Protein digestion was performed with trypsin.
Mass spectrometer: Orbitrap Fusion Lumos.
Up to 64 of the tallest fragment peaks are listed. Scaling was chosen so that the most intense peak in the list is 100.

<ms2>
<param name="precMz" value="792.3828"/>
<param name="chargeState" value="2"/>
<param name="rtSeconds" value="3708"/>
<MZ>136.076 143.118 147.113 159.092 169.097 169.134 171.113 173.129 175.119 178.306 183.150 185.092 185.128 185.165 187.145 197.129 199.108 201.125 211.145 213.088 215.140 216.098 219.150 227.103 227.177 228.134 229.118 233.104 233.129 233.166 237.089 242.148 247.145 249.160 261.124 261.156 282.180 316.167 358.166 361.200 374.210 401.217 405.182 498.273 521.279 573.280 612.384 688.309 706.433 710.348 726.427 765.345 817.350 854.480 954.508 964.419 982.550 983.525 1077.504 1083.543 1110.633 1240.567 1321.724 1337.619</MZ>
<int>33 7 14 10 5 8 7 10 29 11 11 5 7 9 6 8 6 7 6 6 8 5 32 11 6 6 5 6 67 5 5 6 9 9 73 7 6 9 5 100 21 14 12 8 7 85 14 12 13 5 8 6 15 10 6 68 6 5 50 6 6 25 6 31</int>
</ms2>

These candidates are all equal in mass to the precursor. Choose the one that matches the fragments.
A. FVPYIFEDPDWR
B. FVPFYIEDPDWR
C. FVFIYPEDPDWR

Answer: A

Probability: 0.99
Peak annotations:
| m/z | ion |
|---|---|
| 136.076 | imm Y |
| 159.092 | imm W |
| 169.134 | int VP-28 |
| 175.119 | y1 |
| 185.092 | int DP-28 |
| 197.129 | int VP |
| 213.088 | int DP |
| 219.150 | a2 |
| 233.129 | int PY-28 |
| 247.145 | b2 |
| 261.124 | int PY |
| 361.200 | y2 |
| 374.210 | int PYI |
| 521.279 | int PYIF |
| 573.280 | y4 |
| 688.309 | y5 |
| 765.345 | int PYIFED |
| 817.350 | y6 |
| 964.419 | y7 |
| 1077.504 | y8 |
| 1240.567 | y9 |
| 1337.619 | y10 |